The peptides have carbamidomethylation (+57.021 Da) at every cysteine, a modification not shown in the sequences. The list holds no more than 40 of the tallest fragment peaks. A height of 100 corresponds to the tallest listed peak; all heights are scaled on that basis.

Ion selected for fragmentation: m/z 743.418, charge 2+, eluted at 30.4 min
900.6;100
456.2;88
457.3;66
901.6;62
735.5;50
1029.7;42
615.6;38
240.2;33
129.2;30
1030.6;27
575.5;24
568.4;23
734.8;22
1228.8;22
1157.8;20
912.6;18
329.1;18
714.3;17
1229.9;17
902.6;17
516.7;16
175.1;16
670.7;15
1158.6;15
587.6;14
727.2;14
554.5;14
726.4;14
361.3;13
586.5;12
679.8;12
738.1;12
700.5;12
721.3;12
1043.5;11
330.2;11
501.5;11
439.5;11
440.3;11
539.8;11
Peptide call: KEAKEPLDVSLTR
Est. probability: 0.99
Molecular formula: C64H112N18O22 | Share of listed intensity explained: 57% | Backbone bonds with an ion: 7 of 12 | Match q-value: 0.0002 | Protein match: Peptidase S41 (BK022_26465, A0A1S1NZK6) | Taxon: Methylorubrum extorquens | Neutral mass: 1484.821 Da | Order not fixed by the main ion series: P6-D8, V9-T12
Peak labels: {"y(1)": 175.1, "b(2)-H2O": 240.2, "b(3)": 329.1, "b(4)-H2O": 439.5, "b(8)^2+": 456.2, "b(5)-H2O": 568.4, "y(5)": 575.5, "b(5)": 586.5, "y(12)^2+": 679.8, "precursor-H2O^2+": 734.8, "y(8)": 900.6, "y(8) isotope": 901.6, "y(9)": 1029.7, "y(9) isotope": 1030.6, "y(10)": 1157.8, "y(10) isotope": 1158.6, "y(11)": 1228.8, "y(11) isotope": 1229.9}

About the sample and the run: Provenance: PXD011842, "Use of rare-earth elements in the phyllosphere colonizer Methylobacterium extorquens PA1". Sample organism: Methylorubrum extorquens PA1. Conditions of this sample: strain: PA1; material: bacterial cells. Digestion of the proteins employed trypsin. Peptides were fragmented with HCD and the spectra were recorded on Orbitrap Fusion. Fragments were measured at unit resolution, so match them within 0.5 m/z.